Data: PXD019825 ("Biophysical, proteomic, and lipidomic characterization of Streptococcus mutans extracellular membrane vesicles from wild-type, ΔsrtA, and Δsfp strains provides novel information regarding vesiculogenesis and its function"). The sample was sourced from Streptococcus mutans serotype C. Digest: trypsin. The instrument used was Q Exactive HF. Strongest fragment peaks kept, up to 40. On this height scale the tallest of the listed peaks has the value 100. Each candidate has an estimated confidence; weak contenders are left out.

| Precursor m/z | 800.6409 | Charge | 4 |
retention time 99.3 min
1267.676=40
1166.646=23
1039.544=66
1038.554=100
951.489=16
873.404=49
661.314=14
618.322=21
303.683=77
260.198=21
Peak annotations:
- y2, 260.198
- y8, 1038.554
- y9, 1166.646
- y10, 1267.676
- y16++, 951.489
Assignment: EGLDDKGHGFELGADDYLTKPFYLEELK - 60%; alternatively something else - 40%